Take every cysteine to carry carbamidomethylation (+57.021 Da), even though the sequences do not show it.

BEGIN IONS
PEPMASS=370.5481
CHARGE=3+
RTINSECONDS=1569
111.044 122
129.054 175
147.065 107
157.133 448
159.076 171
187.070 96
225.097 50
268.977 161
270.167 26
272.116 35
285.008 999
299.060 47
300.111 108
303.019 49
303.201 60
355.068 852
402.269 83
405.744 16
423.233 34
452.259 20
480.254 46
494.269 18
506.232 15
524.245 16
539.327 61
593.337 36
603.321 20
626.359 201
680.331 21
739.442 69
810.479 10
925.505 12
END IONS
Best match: AIDALSHVGVK - secure
Mods: none | Monoisotopic mass: 1108.6241 Da | Precursor mass error: -1.4 ppm | Intensity explained: 24% | Backbone bonds with an ion: 7 of 10 | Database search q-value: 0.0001 | Protein: CobQ/CobB/MinD/ParA nucleotide binding domain-containing protein (MSMEG_0067, A0QNJ7) | Location: 168-178 | Neutral mass: 1108.622 Da | Order taken from the database: A1-I2, G9-K11
Peak assignments: a2 = 157.133, y5^2+ = 270.167, y3 = 303.201, y4 = 402.269, y8^2+ = 405.744, y5 = 539.327, y6 = 626.359, y7 = 739.442, y8 = 810.479, y9 = 925.505

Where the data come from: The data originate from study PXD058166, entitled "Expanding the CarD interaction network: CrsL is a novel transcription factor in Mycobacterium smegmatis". The sample was prepared from Mycolicibacterium smegmatis. Sample conditions: material: cells; genotype: ApeB-FLAG; treatment: anhydrotetracycline induction; dose: 10 ng/mL anhydrotetracycline; time: stationary phase (24 h); medium: Middlebrook 7H9 with 0.2% glycerol and 0.05% Tween 80; extract: anti-FLAG immunoprecipitation eluate. Digestion enzyme: trypsin. Spectra were acquired by HCD fragmentation; the instrument was Orbitrap Fusion Lumos.